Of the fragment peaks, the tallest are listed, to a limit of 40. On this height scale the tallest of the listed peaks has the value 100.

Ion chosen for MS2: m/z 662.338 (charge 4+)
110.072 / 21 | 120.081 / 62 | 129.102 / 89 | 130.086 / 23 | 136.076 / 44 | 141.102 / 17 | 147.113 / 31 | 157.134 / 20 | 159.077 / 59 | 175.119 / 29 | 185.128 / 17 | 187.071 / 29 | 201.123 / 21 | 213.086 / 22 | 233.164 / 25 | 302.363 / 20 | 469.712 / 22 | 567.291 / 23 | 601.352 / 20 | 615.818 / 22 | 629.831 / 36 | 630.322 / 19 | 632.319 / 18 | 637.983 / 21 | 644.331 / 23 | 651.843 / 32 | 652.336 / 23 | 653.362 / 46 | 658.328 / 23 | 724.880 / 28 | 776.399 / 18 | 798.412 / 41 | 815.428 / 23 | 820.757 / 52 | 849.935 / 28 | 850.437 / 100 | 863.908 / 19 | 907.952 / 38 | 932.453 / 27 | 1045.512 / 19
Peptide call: DADEIKEHLFFQKINWDDLAAK - 0.90
Modified residues: none
Molecular formula: C121H180N30O37
Calculated monoisotopic mass: 2645.3126 Da
Bonds covered: 7 of 21
Organism: Homo sapiens
Precursor neutral mass: 2645.323 Da
Stretches of unproven order: D1-A2, D3-H8, F11-I14, N15-W16, D17-A21
Labelled peaks: 129.102 y1-H2O, 120.081 immonium F, 159.077 a2, 820.757 y20+++, 798.412 y13++, 147.113 y1, 187.071 b2, 724.880 y12++, 932.453 y8, 130.086 y1-NH3, 469.712 b8++, 615.818 y20++++, 201.123 y2-NH3, 110.072 immonium H, 632.319 y6

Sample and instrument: Taxon: Homo sapiens. Recorded for this sample: material: cultured breast cancer cells. Enzyme: trypsin. The method of fragmentation was HCD.